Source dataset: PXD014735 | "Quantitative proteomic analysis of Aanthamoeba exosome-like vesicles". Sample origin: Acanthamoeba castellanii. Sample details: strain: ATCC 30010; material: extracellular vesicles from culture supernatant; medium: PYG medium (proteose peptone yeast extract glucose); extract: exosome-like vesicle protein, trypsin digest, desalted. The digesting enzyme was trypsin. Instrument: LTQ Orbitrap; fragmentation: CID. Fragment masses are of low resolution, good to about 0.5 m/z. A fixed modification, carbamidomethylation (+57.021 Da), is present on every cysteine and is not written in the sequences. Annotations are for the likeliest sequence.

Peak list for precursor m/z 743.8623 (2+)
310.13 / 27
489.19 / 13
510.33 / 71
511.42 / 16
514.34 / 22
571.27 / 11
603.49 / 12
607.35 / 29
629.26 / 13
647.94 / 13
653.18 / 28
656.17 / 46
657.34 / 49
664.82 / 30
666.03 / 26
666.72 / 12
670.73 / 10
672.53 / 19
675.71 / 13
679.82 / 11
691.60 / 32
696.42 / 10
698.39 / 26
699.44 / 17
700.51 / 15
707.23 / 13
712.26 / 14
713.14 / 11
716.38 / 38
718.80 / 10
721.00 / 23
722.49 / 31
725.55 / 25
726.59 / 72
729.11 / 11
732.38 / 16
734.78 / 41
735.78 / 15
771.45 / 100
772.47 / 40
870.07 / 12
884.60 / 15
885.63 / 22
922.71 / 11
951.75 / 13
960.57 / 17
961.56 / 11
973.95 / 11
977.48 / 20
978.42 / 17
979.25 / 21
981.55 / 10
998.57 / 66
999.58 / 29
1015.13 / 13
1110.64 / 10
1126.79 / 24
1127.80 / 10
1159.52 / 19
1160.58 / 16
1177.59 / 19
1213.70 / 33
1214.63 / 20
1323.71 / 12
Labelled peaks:
y(2) 310.13
b(5) 489.19
y(4) 510.33
y(4) isotope 511.42
y(10)^2+ 607.35
y(5) 657.34
y(11)^2+ 664.82
b(7)-H2O 698.39
b(7) 716.38
precursor-H2O^2+ 734.78
y(6) 771.45
y(6) isotope 772.47
y(7) 884.60
b(9) 977.48
y(8)-NH3 981.55
y(8) 998.57
y(8) isotope 999.58
b(11)-H2O 1159.52
b(11) 1177.59
y(10) 1213.70
y(10) isotope 1214.63
b(12)-NH3 1323.71
Suggested sequence: SADSQNLNFSIYK
Estimated confidence: very high
Molecular formula: C65H99N17O23; Theoretical neutral mass: 1485.7100 Da; Precursor error: +0.1 ppm; Intensity explained: 49%; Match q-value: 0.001; Precursor neutral mass: 1485.710 Da; Cleavage: one end was not made by the enzyme; Order not fixed by the main ion series: S1-A2, S4-Q5, S10-I11, Y12-K13